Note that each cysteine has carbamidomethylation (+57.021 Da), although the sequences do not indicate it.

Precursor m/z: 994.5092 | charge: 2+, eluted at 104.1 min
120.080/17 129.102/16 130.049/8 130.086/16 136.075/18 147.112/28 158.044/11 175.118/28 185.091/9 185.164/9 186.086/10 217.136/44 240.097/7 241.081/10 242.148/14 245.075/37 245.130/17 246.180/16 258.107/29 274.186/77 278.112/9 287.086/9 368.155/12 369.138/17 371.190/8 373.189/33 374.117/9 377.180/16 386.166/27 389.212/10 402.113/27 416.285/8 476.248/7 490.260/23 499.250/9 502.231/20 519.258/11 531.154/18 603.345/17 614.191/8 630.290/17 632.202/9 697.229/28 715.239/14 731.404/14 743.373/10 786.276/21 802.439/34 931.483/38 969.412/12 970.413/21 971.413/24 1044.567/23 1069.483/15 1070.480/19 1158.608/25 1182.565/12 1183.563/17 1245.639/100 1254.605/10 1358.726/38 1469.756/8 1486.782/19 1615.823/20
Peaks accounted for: 1245.639 -> y_11+, 274.186 -> y_2+, 217.136 -> a_2+, 931.483 -> y_8+, 1358.726 -> y_12+, 802.439 -> y_7+, 373.189 -> b_3+, 258.107 -> internal QE, 175.118 -> y_1+, 386.166 -> internal QEQ, 1158.608 -> y_10+, 1044.567 -> y_9+, 490.260 -> y_4+, 502.231 -> b_4+, 1615.823 -> y_14+, 1486.782 -> y_13+, 245.130 -> b_2+, 630.290 -> b_5+, 603.345 -> y_5+, 731.404 -> y_6+, 242.148 -> internal IQ, 368.155 -> internal QEQ-H2O, 389.212 -> y_3+, 743.373 -> b_6+, 499.250 -> internal IQEQ, 371.190 -> internal IQE, 1469.756 -> y_13-NH3+, 240.097 -> internal QE-H2O
Rank 1: MIQEQISNLEAQITDVR
Probability correct: 0.99
Modifications: none | Error: -0.3 ppm | Share of listed intensity explained: 57% | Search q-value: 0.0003 | Measured neutral mass: 1987.004 Da | Termini: one end was not made by the enzyme | Stretches of unproven order: M1-I2

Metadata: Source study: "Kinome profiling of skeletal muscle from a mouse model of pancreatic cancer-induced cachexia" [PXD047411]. Organism of origin: Mus musculus. Recorded for this sample: strain: C57BL/6J; material: quadriceps muscle; extract: multiplexed kinase inhibitor bead enrichment. Protease for the digest: trypsin. Setup: Q Exactive HF, HCD.